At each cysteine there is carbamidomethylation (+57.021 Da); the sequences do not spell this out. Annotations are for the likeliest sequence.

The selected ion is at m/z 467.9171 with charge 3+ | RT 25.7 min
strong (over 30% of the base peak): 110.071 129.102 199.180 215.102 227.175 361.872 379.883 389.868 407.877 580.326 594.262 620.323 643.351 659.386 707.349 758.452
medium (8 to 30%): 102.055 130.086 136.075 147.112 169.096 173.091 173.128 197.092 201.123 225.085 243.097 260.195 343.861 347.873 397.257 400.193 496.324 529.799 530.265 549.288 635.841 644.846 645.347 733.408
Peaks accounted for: 147.112 = y1+ +K, 260.195 = y2+ +L, 397.257 = y3+ +H, 496.324 = y4+ +V, 659.386 = y5+ +Y, 758.452 = y6+ +V, 529.799 = y9++ +GDK, 580.326 = y10++ +T, 644.846 = y11++ +E, 243.097 = b2+ +[Acetyl]-AE, 129.102 = y1-H2O+, 130.086 = y1-NH3+, 635.841 = y11-H2O++, 225.085 = b2-H2O+, 215.102 = a2+, 400.193 = internal-YVH, 102.055 = E immonium, 110.071 = H immonium, 136.075 = Y immonium, 645.347 = y11++ isotope
Interpretation: [Acetyl]-AETGDKVYVHLK - high
Formula: C63H100N16O20
Bond coverage: 9 of 11
From protein: Ceruloplasmin (CP, P00450)
Position in protein: 99-110
Protein's organism: Homo sapiens
Observed mass: 1400.729 Da
Residues the ladder does not order: G4-K6

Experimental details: Sample source (organism): Homo sapiens. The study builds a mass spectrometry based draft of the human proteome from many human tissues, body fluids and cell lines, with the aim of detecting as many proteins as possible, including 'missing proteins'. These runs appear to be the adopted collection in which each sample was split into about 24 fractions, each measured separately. Digestion of the proteins employed trypsin. The peptide ions were fragmented by HCD.